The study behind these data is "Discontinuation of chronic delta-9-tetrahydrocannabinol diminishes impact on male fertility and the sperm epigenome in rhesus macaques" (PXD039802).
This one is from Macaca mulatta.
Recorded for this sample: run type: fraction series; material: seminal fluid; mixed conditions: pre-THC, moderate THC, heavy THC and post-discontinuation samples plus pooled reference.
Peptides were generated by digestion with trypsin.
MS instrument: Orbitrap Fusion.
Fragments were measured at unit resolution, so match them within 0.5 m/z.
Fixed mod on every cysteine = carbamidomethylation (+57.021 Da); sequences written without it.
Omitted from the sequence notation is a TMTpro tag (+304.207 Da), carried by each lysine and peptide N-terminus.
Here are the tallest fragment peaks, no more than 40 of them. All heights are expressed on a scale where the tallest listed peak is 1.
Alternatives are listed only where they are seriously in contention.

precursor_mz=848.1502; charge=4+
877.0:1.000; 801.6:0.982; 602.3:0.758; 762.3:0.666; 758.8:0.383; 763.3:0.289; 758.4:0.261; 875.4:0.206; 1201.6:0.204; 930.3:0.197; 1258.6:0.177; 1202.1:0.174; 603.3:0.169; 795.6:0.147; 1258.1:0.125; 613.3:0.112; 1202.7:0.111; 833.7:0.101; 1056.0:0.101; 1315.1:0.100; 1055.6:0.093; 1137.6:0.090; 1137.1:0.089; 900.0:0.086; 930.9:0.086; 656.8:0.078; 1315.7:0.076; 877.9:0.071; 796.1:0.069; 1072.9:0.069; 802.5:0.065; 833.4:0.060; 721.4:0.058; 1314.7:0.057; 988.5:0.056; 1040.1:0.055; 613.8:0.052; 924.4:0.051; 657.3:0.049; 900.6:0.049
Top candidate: ESTVFEDLSDPAERDNYELLCPDNTR
ID confidence: fairly high, 90%
Could also be: n/a
Molecular formula: C137[13C]7H222N36[15N]2O54S | Mass error: +0.8 ppm | Bond coverage: 9 of 25 | Stretches of unproven order: E1-V4, F5-L8, S9-E13, R14-N16, P22-R26
Fragment assignments:
  602.3 y5
  603.3 y5 iso1
  613.3 b8^2
  721.4 b4
  762.3 y6
  763.3 y6 iso1
  833.7 y13^2
  875.4 y7
  924.4 y15-H2O^2
  988.5 y8
  1056.0 b16^2
  1137.1 b17^2
  1201.6 b18^2
  1258.1 b19^2
  1314.7 b20^2